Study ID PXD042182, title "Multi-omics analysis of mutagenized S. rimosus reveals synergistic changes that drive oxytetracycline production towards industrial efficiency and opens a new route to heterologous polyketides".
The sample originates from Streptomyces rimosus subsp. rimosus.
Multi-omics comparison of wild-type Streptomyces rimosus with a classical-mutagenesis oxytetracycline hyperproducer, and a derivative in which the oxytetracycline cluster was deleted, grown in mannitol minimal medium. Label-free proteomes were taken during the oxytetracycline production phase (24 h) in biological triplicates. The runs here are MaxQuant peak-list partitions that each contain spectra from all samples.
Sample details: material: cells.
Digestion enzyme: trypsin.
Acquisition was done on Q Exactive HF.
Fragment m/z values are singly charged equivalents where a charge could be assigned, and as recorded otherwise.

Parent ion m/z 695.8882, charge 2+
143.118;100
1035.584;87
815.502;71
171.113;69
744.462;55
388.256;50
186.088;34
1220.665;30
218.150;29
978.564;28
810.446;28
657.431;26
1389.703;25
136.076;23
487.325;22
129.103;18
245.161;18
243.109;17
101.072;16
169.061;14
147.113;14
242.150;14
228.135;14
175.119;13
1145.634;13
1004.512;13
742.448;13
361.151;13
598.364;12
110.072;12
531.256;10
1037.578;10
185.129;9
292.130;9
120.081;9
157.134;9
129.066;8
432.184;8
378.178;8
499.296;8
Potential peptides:
  AVGQGYASGLVGIAK | 0.99
PTMs: none
Elemental formula: C62H103N17O19
Mass error: +0.2 ppm
Explained intensity: 77%
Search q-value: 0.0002
Source protein: General stress protein 16U (yceD5, A0ABY3Z090)
Order not fixed by the main ion series: A1-V2, G9-L10, G12-I13
Peak assignments:
143.118;100 a2+
1035.584;87 y11+
815.502;71 y9+
171.113;69 b2+
744.462;55 y8+
388.256;50 y4+
186.088;34 GQ internal
1220.665;30 y13+
218.150;29 y2+
978.564;28 y10+
810.446;28 n/a
657.431;26 y7+
1389.703;25 n/a
136.076;23 imm Y
487.325;22 y5+
129.103;18 y1-H2O+
245.161;18 n/a
243.109;17 GQG internal
101.072;16 imm Q
169.061;14 n/a
147.113;14 y1+
242.150;14 GIA internal
228.135;14 b3+
175.119;13 n/a
1145.634;13 y12-H2O+
1004.512;13 n/a
742.448;13 n/a
361.151;13 n/a
598.364;12 n/a
110.072;12 n/a
531.256;10 n/a
1037.578;10 n/a
185.129;9 IA internal
292.130;9 GYA internal
120.081;9 n/a
157.134;9 IA-CO internal
129.066;8 n/a
432.184;8 n/a
378.178;8 n/a
499.296;8 n/a